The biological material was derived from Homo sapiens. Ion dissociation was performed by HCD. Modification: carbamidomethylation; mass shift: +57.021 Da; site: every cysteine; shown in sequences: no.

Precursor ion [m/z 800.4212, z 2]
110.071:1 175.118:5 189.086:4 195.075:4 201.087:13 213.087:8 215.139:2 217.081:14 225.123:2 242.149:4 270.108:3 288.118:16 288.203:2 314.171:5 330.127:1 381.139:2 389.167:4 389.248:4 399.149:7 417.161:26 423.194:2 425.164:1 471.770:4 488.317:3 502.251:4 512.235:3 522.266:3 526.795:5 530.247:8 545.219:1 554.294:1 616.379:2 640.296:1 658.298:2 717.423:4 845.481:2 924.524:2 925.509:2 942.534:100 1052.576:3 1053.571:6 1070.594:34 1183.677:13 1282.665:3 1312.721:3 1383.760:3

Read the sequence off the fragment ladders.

The precursor is at m/z 800.4212, its charge is 2+, and its neutral mass is 1598.828 Da.

y series | from C-terminus | start H2O + H+ (19.018):
y1 175.118: +156.100 = R
y2 288.203: +113.085 = L/I
y3 389.248: +101.045 = T
y4 488.317: +99.069 = V
y5 616.379: +128.062 = Q
y6 717.423: +101.044 = T
y7 845.481: +128.058 = Q
y8 942.534: +97.053 = P
y9 1070.594: +128.060 = Q
y10 1183.677: +113.083 = L/I
y11 1312.721: +129.044 = E
y12 1383.760: +71.039 = A
MH+ - last y ion: 216.08 = maybe D + T, or E + S; order not shown

b ladder as read from the N-terminus, with a proton (1.007) as the base:
b2 217.081: +216.074 = maybe D + T, or E + S; order not shown
b3 288.118: +71.037 = A
b4 417.161: +129.043 = E
b5 530.247: +113.086 = L/I
b6 658.298: +128.051 = Q

Together the steps give [216.074 Da]AELQPQTQVTLR, with each open stretch written as its mass. L is written for L/I.

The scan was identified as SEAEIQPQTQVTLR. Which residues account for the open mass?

216.074 = SE (calculated 216.075)
Calculated mass 1598.826 Da; observed 1598.828 Da.

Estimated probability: 99%
Annotated peaks: 175.118 y(1) | 189.086 a(2) | 201.087 int(EA) | 215.139 int(TL) | 217.081 b(2) | 242.149 int(IQ) | 270.108 b(3)-H2O | 288.118 b(3) | 288.203 y(2) | 314.171 int(AEI) | 330.127 int(EAE) | 389.167 a(4) | 389.248 y(3) | 399.149 b(4)-H2O | 417.161 b(4) | 471.770 y(8)++ | 488.317 y(4) | 502.251 a(5) | 512.235 b(5)-H2O | 526.795 y(9)-H2O++ | 530.247 b(5) | 554.294 int(PQTQV) | 616.379 y(5) | 640.296 b(6)-H2O | 658.298 b(6) | 717.423 y(6) | 845.481 y(7) | 924.524 y(8)-H2O | 925.509 y(8)-NH3 | 942.534 y(8) | 1052.576 y(9)-H2O | 1053.571 y(9)-NH3 | 1070.594 y(9) | 1183.677 y(10) | 1312.721 y(11) | 1383.760 y(12)